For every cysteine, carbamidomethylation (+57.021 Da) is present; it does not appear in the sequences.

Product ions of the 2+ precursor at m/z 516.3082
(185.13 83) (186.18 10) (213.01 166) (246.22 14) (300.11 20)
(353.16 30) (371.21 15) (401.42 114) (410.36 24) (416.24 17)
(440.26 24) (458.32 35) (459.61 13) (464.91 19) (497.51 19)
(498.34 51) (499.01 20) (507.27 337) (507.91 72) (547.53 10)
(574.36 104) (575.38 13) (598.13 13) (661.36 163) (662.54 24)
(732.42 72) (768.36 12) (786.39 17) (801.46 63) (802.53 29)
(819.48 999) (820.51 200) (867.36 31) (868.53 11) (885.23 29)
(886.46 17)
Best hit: LVSASGTGLVK, probability 99%
Modifications: none
Molecular formula: C45H82N12O15
Error: -0.4 ppm
Backbone bonds with an ion: 6 of 10
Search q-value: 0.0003
Protein match: Carbamoyl phosphate synthase arginine-specific large chain, chloroplastic (CARB, B9EXM2)
Protein positions: 732-742
Peak assignments:
y9: 819.48
precursor-H2O++: 507.27
y9 13C: 820.51
b2: 213.01
y7: 661.36
y9-H2O++: 401.42
y6: 574.36
a2: 185.13
y8: 732.42
y9-H2O: 801.46
b5: 458.32
b10-H2O: 867.36
b4-H2O: 353.16
y7 13C: 662.54
b5-H2O: 440.26
y9++: 410.36
b3: 300.11
y4: 416.24
b9: 786.39
y6 13C: 575.38
b10-H2O 13C: 868.53

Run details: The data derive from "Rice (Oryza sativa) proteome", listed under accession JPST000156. Organism(s): Oryza sativa. Recorded for this sample: material: undifferentiated cultured cells; extract: tryptic digest. Digestion of the proteins employed trypsin. Run on LTQ Orbitrap. Fragment masses are of low resolution, good to about 0.5 m/z.